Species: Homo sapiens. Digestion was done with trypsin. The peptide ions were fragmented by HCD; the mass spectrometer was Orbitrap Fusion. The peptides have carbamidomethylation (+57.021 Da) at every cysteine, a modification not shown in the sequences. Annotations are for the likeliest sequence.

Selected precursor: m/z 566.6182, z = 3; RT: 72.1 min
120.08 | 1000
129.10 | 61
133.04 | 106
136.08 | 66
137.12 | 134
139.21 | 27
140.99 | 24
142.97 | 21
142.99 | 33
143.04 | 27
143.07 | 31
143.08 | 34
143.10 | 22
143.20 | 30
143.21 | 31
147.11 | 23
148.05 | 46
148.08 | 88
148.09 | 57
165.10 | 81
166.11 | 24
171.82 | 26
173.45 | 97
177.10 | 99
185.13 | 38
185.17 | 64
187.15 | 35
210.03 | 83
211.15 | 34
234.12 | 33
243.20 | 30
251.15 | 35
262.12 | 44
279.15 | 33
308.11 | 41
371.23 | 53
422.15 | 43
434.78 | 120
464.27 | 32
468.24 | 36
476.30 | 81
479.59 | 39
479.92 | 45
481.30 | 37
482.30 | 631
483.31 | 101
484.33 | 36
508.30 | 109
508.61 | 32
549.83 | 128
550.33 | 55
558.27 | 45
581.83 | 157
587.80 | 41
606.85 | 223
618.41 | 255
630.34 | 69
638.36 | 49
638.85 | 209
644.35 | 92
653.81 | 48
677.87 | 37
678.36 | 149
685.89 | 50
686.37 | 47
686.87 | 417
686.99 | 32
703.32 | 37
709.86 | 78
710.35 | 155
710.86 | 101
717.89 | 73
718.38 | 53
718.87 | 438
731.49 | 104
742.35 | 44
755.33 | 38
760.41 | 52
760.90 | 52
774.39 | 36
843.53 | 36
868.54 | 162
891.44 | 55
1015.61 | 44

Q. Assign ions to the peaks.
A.
| m/z | ion |
|---|---|
| 185.13 | y1 +R(+10.01) |
| 482.30 | y4 +PIS |
| 618.41 | y5 +K(+8.01) |
| 731.49 | y6 +L |
| 868.54 | y7 +H |
| 434.78 | y7^2 |
| 508.30 | y8^2 +M(+15.99) |
| 581.83 | y9^2 +F |
| 638.85 | y10^2 +N |
| 718.87 | y11^2 +C |
| 479.59 | y11^3 |
| 262.12 | b3 +GGF |
| 422.15 | b4 +C |
| 476.30 | y8-CH4SO^2 |
| 549.83 | y9-CH4SO^2 |
| 606.85 | y10-CH4SO^2 |
| 630.34 | y10-NH3^2 |
| 686.87 | y11-CH4SO^2 |
| 709.86 | y11-H2O^2 |
| 234.12 | a3 |
| 251.15 | HL internal |
| 308.11 | FC internal |
| 120.08 | imm. F |
| 133.04 | imm. C(cam) |
| 479.92 | y11^3 M+1 |

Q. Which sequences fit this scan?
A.
* GGFCNFM(+15.99)HLK(+8.01)PISR(+10.01): 99%